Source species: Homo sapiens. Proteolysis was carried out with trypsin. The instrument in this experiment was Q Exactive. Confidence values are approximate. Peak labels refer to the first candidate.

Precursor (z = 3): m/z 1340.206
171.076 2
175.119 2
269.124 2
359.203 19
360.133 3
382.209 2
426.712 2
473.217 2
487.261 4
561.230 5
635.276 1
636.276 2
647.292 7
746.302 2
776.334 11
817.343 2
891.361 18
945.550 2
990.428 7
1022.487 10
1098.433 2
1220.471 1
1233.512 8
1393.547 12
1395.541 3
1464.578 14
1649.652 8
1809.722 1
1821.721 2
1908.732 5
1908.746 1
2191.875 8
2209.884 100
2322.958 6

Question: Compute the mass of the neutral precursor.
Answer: Mass (neutral) 4017.596 Da, computed as (m/z − 1.00728) × 3.

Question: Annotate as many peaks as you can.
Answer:
175.12: y1
359.20: y3
487.26: y4
647.29: y5
776.33: y6
891.36: y7
990.43: y8
1233.51: y10
1393.55: y11
1464.58: y12
1649.65: y14
1821.72: y16
1908.75: y17
2209.88: y20
2322.96: y21
360.13: b3
473.22: b4
636.28: b5
1809.72: b16
2191.88: y20-H2O
561.23: int. PGFSGD

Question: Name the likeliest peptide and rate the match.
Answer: AQC[Carbamidomethyl]IYTGGSSYTC[Carbamidomethyl]SC[Carbamidomethyl]LPGFSGDGQAC[Carbamidomethyl]QDVDEC[Carbamidomethyl]QPSR (confidence 99%)

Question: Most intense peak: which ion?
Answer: The ion y20 gives the peak at m/z 2209.884; it corresponds to the last 20 residues (PGFSGDGQACQDVDECQPSR), charge 1+.

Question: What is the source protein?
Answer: Nidogen-1 (NID1, P14543), residues 775 to 810.